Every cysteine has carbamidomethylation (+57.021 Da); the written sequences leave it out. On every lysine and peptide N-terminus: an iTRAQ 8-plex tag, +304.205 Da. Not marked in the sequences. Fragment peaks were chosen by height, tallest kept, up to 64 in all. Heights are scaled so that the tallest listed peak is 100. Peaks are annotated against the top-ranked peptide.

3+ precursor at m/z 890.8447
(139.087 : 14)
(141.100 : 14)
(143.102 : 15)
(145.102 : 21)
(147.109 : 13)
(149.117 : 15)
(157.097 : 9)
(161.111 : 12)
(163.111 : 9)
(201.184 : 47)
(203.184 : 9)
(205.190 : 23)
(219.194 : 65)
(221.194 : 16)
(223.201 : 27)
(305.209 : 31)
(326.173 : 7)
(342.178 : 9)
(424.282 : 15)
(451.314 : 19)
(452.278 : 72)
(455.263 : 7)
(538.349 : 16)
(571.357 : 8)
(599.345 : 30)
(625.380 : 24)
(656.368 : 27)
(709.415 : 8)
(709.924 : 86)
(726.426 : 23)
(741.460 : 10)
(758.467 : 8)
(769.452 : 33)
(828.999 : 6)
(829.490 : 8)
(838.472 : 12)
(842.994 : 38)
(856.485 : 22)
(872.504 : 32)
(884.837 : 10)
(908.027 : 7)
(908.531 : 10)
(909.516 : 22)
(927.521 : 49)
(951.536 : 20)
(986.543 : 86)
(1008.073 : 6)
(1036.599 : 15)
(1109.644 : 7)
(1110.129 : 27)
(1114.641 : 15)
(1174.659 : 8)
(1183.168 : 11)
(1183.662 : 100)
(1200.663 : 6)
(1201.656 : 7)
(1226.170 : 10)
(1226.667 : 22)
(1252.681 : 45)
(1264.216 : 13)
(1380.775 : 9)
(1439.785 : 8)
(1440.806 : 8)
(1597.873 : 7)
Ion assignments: 451.31: y1 | 538.35: y2 | 625.38: y3 | 726.43: y4 | 986.54: y6 | 709.92: y7^2 | 872.50: y10^2 | 908.03: y11^2 | 951.54: y12^2 | 1008.07: y13^2 | 1036.60: y14^2 | 1110.13: y15^2 | 452.28: b1 | 599.35: b2 | 656.37: b3 | 769.45: b4 | 856.49: b5 | 927.52: b6 | 1252.68: b9 | 842.99: b10^2 | 838.47: b5-18 | 909.52: b6-18 | 424.28: a1 | 571.36: a2 | 741.46: a4 | 884.84: parent-18^3 | 758.47: internal PLDK | 305.21: intact tag | 908.53: y11^2 13C
ID: FFGISAPLDKPYTSSK (0.99)
Modified residues: only the fixed ones
Formula: C104[13C]21H196N27[15N]3O33
Calculated monoisotopic mass: 2669.5197 Da
Bonds covered: 12 of 15
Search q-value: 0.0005
From protein: Calreticulin (PHATRDRAFT_41172, B7GDH4)
Location: 75-90
Observed mass: 2669.512 Da

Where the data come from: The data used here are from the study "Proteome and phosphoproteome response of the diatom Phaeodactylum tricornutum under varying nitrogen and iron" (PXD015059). Source species: Phaeodactylum tricornutum. Experimental condition: material: cells. Digestion: trypsin. Measured on LTQ Orbitrap Velos.